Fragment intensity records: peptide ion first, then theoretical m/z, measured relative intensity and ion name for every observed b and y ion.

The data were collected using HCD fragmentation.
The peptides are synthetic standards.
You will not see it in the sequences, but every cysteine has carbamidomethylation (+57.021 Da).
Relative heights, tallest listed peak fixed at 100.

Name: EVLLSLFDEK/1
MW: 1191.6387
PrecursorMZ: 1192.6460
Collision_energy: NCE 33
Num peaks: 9
229.118 21 b2
276.155 34 y2
342.202 62 b3
391.182 31 y3
455.286 21 b4
538.251 100 y4
542.318 29 b5
651.335 56 y5
738.367 44 y6

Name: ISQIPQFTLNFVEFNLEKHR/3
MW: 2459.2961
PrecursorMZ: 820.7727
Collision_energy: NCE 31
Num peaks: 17
175.119 19 y1
201.123 10 b2
312.178 17 y2
329.182 52 b3
440.273 10 y3
442.266 13 b4
569.315 8 y4
897.470 9 y14++
943.511 11 y7
961.500 100 y15++
1010.026 75 y16++
1066.568 7 y17++
1072.553 17 y8
1171.622 9 y9
1318.690 9 y10
1432.733 8 y11
1646.865 7 y13

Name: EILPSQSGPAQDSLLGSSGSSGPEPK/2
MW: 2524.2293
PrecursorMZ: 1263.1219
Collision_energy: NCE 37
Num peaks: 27
147.113 9 y1
243.134 50 b2
244.166 100 y2
356.218 6 b3
453.271 2 b4
470.261 23 y4
527.282 51 y5
614.314 36 y6
701.346 19 y7
755.393 3 b7
758.368 31 y8
812.415 1 b8
845.400 34 y9
857.418 3 y18++
885.929 1 y19++
932.432 28 y10
989.453 89 y11
1085.517 8 y23++
1102.537 42 y12
1215.622 13 y13
1302.654 26 y14
1417.681 19 y15
1545.739 7 y16
1616.776 3 y17
1713.829 7 y18
1770.850 9 y19
1857.882 5 y20

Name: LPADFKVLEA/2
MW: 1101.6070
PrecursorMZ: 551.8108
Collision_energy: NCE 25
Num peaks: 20
211.144 8 b2
219.098 3 y2
282.181 3 b3
332.182 2 y3
397.208 3 b4
431.250 1 y4
442.766 1 b8++
446.742 1 y8++
495.269 100 y9++
507.287 8 b9++
544.277 1 b5
559.345 1 y5
672.372 2 b6
706.413 5 y6
771.440 5 b7
821.440 6 y7
884.524 6 b8
892.477 18 y8
989.530 8 y9
1013.567 1 b9

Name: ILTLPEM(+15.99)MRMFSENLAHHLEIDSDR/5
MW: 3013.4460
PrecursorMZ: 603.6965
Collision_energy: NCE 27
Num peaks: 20
175.119 3 y1
227.175 23 b2
328.223 5 b3
377.178 4 y3
441.307 1 b4
473.904 2 y12+++
492.205 4 y4
492.741 5 y8++
561.270 7 y9++
596.789 7 y10++
605.289 5 y5
653.331 2 y11++
710.352 4 y12++
734.332 5 y6
734.346 5 y18+++
798.385 3 b13++
826.372 3 y20+++
847.416 6 y7
858.723 100 y21+++
896.417 5 y22+++

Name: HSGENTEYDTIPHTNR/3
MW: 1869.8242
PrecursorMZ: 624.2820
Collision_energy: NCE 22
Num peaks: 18
175.119 5 y1
225.098 14 b2
264.138 6 y4++
312.664 100 y5++
369.206 7 y6++
390.210 7 y3
419.730 12 y7++
459.683 6 b8++
517.197 11 b9++
527.268 10 y4
567.720 41 b10++
755.295 28 b7
823.874 13 y14++
867.390 16 y15++
953.480 10 y8
1033.386 15 b9
1134.433 24 b10
1247.517 15 b11

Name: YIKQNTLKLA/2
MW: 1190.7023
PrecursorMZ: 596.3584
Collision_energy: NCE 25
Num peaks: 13
203.139 23 y2
277.155 18 b2
331.234 21 y3
444.318 5 y4
458.285 46 y8++
495.293 27 b8++
514.827 11 y9++
551.835 100 b9++
659.409 7 y6
787.467 16 y7
861.483 45 b7
915.562 41 y8
989.578 24 b8

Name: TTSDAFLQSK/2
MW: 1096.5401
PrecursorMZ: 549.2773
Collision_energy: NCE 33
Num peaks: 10
147.113 88 y1
203.103 58 b2
234.145 36 y2
362.203 44 y3
475.287 48 y4
622.356 42 y5
693.393 60 y6
808.420 30 y7
895.452 100 y8
996.500 9 y9

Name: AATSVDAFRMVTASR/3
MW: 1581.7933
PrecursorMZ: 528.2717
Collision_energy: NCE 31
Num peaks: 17
143.081 20 b2
175.119 7 y1
244.129 6 b3
262.151 1 y2
333.188 1 y3
410.727 1 y7++
434.236 5 y4
460.235 3 b9++
484.261 5 y8++
519.779 34 y9++
533.304 1 y5
577.293 61 y10++
626.827 50 y11++
661.332 4 b13++
670.343 76 y12++
720.867 100 y13++
756.385 14 y14++

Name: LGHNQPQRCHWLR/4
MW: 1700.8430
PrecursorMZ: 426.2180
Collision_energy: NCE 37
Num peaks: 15
171.113 15 b2
175.119 100 y1
288.203 38 y2
306.174 4 y4++
308.172 12 b3
422.215 10 b4
464.240 12 y6++
474.282 43 y3
511.253 13 y11+++
528.269 10 y7++
576.796 56 y8++
611.341 13 y4
640.825 13 y9++
697.847 56 y10++
771.372 17 y5

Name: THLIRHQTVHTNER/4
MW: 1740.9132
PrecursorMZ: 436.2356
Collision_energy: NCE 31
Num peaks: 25
175.119 16 y1
239.114 56 b2
260.130 7 y4++
304.162 6 y2
328.659 18 y5++
352.198 11 b3
408.563 5 b10+++
418.204 24 y3
426.553 3 y10+++
443.754 10 b7++
464.248 27 y11+++
492.746 4 y8++
494.278 14 b8++
501.943 100 y12+++
519.252 58 y4
523.274 3 b13+++
543.812 12 b9++
547.629 16 y13+++
612.341 4 b10++
639.327 8 y10++
656.311 30 y5
695.869 5 y11++
755.379 4 y6
856.427 4 y7
1086.617 3 b9

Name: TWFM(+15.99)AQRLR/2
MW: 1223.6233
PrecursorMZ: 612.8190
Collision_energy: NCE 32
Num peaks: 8
175.119 78 y1
288.134 100 b2
288.203 20 y2
435.203 7 b3
469.255 11 y7++
562.295 10 y8++
643.400 8 y5
1050.519 8 b8